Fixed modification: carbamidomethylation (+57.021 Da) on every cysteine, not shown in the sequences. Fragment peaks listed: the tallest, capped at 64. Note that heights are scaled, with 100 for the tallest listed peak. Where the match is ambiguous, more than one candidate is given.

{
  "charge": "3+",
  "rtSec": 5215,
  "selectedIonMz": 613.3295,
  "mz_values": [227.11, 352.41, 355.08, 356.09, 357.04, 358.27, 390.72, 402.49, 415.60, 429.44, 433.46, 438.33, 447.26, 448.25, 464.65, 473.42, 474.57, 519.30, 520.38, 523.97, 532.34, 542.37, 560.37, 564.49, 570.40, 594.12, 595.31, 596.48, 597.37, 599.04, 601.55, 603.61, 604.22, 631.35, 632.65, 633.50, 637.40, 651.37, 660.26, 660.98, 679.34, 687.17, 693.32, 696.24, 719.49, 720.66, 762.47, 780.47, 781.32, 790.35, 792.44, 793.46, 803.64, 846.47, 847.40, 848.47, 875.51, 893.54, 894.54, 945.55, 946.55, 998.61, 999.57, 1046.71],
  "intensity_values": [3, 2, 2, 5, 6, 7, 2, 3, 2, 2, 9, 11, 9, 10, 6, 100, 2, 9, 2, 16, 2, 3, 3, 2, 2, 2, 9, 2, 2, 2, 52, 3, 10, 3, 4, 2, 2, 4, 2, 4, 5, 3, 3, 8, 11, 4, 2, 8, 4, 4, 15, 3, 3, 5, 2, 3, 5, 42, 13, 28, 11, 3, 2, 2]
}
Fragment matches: 448.25 y4, 519.30 y5 +A, 719.49 y7 +SL, 848.47 y8 +E, 945.55 y9 +P, 473.42 y9(2+), 523.97 y10(2+) +T, 679.34 b6, 792.44 b7 +L, 893.54 b8 +T, 447.26 b8(2+), 560.37 b10(2+) +PE, 604.22 b11(2+) +S, 696.24 b13(2+) +LA, 875.51 b8-H2O, 438.33 b8-H2O(2+), 520.38 y5 isotope, 720.66 y7 isotope, 793.46 b7 isotope, 894.54 b8 isotope, 946.55 y9 isotope
Proposed peptides: {"ELHDIALTPESLAGMIK": "very strong, 99%"}
Source protein: Aspartyl/glutamyl-tRNA(Asn/Gln) amidotransferase subunit B (gatB, A0A7V9ZA53)
Location: 359-375
Species: Thermaerobacillus caldiproteolyticus
Residues whose order the peaks leave open: E1-A6, G14-K17

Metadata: Sample source (organism): Thermaerobacillus caldiproteolyticus. Conditions of this sample: strain: 1A02591; material: culture supernatant (secretome); medium: casein medium (0.3% casein, 0.2% yeast extract, artificial seawater, pH 7.5); time: 12 h growth at 55°C; extract: TCA/acetone precipitated proteins, trypsin digest; genome: JAEILW000000000. Protein digestion was performed with trypsin. The instrument in this experiment was LTQ Orbitrap Elite; ions were fragmented by CID. The fragment scans are low resolution (about ±0.5 m/z).